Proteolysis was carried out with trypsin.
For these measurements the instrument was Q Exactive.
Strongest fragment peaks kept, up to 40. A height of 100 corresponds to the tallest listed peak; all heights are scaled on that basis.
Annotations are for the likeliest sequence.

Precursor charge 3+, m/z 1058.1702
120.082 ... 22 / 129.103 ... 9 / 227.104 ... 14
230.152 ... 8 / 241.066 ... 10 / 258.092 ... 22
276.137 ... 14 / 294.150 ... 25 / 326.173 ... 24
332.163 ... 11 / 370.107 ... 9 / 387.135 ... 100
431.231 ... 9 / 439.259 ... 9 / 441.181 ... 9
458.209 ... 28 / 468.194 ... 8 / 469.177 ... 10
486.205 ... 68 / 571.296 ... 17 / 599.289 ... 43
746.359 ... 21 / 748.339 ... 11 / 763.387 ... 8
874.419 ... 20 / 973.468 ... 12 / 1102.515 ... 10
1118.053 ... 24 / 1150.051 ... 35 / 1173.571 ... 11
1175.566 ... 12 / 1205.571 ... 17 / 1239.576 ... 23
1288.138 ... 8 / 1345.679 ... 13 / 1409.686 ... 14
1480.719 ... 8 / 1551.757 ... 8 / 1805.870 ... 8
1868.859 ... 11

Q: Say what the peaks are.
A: 294.150 -> y2 +M[Oxidation]K, 973.468 -> y8, 1102.515 -> y9 +E, 1239.576 -> y10 +H, 1409.686 -> y12 +GI, 1480.719 -> y13 +A, 1551.757 -> y14 +A, 1868.859 -> y17 +GME, 1150.051 -> y21(2+), 258.092 -> b2 +C[Carbamidomethyl]P, 387.135 -> b3 +E, 486.205 -> b4 +V, 599.289 -> b5 +L, 746.359 -> b6 +F, 874.419 -> b7 +Q, 1205.571 -> b10 +PSF, 129.103 -> y1-H2O, 230.152 -> y2-CH4SO, 276.137 -> y2-H2O, 1345.679 -> y12-CH4SO, 1118.053 -> y21-CH4SO(2+), 468.194 -> b4-H2O, 458.209 -> a4, 571.296 -> a5, 227.104 -> PE internal, 326.173 -> PEV internal, 332.163 -> PSF internal, 431.231 -> PSFV internal, 439.259 -> PEVL internal, 120.082 -> immonium F

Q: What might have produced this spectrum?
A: C[Carbamidomethyl]PEVLFQPSFVGMEAAGIHETTYNSIM[Oxidation]K
Reliability: confident
Alternative assignments: none